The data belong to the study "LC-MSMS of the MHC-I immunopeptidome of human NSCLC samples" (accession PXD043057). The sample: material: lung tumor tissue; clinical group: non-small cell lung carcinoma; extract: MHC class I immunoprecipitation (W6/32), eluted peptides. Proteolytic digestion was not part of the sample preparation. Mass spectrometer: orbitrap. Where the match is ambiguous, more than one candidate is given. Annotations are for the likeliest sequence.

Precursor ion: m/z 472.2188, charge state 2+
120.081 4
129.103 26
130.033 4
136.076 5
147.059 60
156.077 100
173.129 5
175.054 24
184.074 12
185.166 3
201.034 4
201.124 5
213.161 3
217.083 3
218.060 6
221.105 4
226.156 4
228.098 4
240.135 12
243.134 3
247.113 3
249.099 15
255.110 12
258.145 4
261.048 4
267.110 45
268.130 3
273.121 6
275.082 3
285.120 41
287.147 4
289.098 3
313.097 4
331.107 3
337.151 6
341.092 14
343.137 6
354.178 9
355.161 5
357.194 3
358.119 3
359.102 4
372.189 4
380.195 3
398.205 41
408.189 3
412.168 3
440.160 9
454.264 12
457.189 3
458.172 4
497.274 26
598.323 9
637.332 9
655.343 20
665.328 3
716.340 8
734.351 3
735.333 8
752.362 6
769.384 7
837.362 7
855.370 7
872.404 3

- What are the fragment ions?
  y1 +H 156.08, y2 +E 285.12, y3 +I 398.21, y4 +V 497.27, y5 +T 598.32, y6 +G 655.34, y7 +N 769.38, y8 +C 872.40, b2 +AC 175.05, b3 +N 289.10, y2-H2O 267.11, y3-H2O 380.20, y4-H2O++ 240.14, y6-H2O 637.33, y7-NH3 752.36, y8-NH3 855.37, a2 147.06, int TV-CO 173.13, int VI-CO 185.17, int TV 201.12, int VI 213.16, int CN 218.06, int IE 243.13, int NGT-H2O 255.11, int GTV 258.15, int NGT 273.12, int CNG 275.08, int NGTV 372.19

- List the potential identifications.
    ACNGTVIEH - 99%